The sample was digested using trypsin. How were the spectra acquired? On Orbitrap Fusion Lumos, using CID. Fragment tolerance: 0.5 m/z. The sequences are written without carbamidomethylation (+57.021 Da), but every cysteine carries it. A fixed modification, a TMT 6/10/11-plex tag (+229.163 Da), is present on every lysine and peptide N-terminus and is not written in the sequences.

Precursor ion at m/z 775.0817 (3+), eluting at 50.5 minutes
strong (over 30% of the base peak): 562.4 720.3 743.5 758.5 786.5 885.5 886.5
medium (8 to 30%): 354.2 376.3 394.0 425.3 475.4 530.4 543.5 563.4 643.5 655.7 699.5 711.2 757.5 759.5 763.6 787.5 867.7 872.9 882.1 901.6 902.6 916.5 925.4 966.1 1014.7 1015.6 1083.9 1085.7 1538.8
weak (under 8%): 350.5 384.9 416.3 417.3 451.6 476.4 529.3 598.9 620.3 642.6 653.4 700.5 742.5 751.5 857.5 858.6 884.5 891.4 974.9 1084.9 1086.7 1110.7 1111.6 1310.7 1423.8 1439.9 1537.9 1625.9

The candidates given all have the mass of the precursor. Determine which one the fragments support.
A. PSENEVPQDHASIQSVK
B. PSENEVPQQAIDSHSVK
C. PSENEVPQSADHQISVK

PSENEVPQQAIDSHSVK, candidate B.

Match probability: 99%
Peak assignments: {"376.3": "y1", "475.4": "y2", "562.4": "y3", "699.5": "y4", "350.5": "y4^2", "786.5": "y5", "901.6": "y6", "1014.7": "y7", "1085.7": "y8", "720.3": "y11^2", "885.5": "b6", "1110.7": "b8", "655.7": "b10^2", "925.4": "b15^2", "884.5": "y6-NH3", "758.5": "a5", "394.0": "y5^2 or b5^2", "543.5": "y8^2 or b3", "476.4": "y2 isotope", "563.4": "y3 isotope", "700.5": "y4 isotope", "787.5": "y5 isotope", "886.5": "b6 isotope", "1015.6": "y7 isotope", "1086.7": "y8 isotope"}